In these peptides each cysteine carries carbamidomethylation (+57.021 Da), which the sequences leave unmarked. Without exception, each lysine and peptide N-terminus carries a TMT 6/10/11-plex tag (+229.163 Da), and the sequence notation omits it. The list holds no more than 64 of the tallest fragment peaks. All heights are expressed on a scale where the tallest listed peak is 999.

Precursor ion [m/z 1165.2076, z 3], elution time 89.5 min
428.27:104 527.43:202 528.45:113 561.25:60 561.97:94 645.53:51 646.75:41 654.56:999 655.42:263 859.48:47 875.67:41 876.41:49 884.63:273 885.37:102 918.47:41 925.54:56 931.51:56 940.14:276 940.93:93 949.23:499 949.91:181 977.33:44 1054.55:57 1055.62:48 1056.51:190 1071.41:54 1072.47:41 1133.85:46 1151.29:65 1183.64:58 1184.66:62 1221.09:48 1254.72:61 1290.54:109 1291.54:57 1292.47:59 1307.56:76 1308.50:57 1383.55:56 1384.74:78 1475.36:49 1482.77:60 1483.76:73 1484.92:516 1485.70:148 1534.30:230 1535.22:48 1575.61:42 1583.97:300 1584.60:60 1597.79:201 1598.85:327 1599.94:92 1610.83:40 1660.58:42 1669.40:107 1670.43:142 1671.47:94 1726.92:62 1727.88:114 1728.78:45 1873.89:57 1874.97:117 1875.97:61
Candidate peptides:
#1 VVVPATEEEAEVDEFPTDGEMSAQEEDRR, 99%
Modifications: only the fixed ones; Elemental formula: C143[13C]4H230N37[15N]O58S; Precursor mass error: -0.9 ppm; Intensity explained: 45%; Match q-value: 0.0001; Protein: Pescadillo homolog (PES1, O00541); Residues the ladder does not order: V1-V2, P4-E7, P16-D18, G19-E20, M21-R28
Explained peaks: 428.27 is b2, 527.43 is b3, 561.25 is y9^2, 654.56 is y11^2, 884.63 is y15^2, 885.37 is y7-H2O, 925.54 is b7, 940.14 is y16-H2O^2, 949.23 is y16^2, 1054.55 is b8, 1055.62 is b8 13C, 1183.64 is b9, 1254.72 is b10, 1290.54 is y11-NH3, 1291.54 is y11-NH3 13C, 1307.56 is y11, 1308.50 is y11 13C, 1383.55 is b11, 1482.77 is b12, 1597.79 is b13, 1660.58 is b28^2, 1726.92 is b14, 1873.89 is b15

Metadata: Sample species: Homo sapiens. Recorded for this sample: fraction: 5. Digestion of the proteins employed trypsin. Spectra were acquired by CID fragmentation; the instrument was Orbitrap Fusion Lumos. Low-resolution MS/MS; allow 0.5 m/z on fragment masses.